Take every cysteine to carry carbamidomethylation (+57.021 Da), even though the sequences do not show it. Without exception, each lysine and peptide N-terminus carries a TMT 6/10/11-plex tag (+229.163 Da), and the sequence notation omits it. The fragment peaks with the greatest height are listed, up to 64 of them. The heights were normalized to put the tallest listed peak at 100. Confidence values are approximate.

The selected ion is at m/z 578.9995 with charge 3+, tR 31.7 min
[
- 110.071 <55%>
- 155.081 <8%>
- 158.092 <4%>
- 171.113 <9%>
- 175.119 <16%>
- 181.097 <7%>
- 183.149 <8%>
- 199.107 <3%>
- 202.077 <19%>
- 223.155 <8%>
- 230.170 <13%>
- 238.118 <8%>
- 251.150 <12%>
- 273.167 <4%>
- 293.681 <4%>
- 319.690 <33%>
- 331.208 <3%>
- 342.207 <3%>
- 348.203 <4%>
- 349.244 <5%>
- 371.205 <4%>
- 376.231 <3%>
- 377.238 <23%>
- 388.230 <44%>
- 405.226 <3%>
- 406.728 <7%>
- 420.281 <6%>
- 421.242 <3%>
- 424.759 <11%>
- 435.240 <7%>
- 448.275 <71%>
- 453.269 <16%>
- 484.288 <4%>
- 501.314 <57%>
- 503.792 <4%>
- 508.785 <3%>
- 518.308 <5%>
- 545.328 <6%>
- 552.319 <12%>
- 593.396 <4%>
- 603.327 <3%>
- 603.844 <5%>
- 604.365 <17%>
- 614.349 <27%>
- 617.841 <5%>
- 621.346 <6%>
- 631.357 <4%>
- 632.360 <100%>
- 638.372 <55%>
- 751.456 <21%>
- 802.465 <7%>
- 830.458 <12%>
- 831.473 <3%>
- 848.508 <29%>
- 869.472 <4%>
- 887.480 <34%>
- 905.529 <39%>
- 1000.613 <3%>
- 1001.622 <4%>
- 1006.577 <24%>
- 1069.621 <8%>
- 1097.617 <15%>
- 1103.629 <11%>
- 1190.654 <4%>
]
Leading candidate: FAPSPTGPLHLGGVR
Match confidence: very high
Modified residues: only the fixed ones
Formula: C77[13C]4H128N21[15N]O20
Interpreted peaks: 632.360: b4; 448.275: b2; 501.314: y5; 638.372: y6; 110.071: immonium H; 388.230: y4; 905.529: y9; 887.480: b7; 319.690: y6²⁺; 848.508: y8; 614.349: b4-H2O; 1006.577: y10; 377.238: b1; 751.456: y7; 604.365: a4; 175.119: y1; 453.269: y9²⁺; 1097.617: b9; 230.170: whole tag; 830.458: b6; 251.150: internal LH; 552.319: y11²⁺; 1103.629: y11; 424.759: y8²⁺; 171.113: internal LG; 1069.621: a9; 223.155: internal LH-CO; 155.081: internal GP; 181.097: internal PT-H2O; 802.465: a6; 545.328: b3; 420.281: a2; 621.346: y6-NH3; 349.244: a1; 617.841: b10²⁺; 518.308: internal PLHLG; 869.472: b7-H2O; 158.092: y1-NH3; 1190.654: y12; 503.792: y10²⁺; 484.288: y5-NH3; 348.203: internal PLH; 371.205: y4-NH3; 376.231: y7²⁺; 405.226: internal GPLH; 331.208: y3; 603.327: internal PTGPLH; 199.107: internal PT

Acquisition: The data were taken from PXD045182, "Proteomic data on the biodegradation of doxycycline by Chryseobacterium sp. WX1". Sample from Chryseobacterium sp. P567. Sample conditions: strain: WX1; material: cells; time: 24 h; medium: doxycycline degradation medium. The enzyme used for digestion was trypsin. Mass spectrometer: Orbitrap Exploris 480. Fragmentation method: HCD.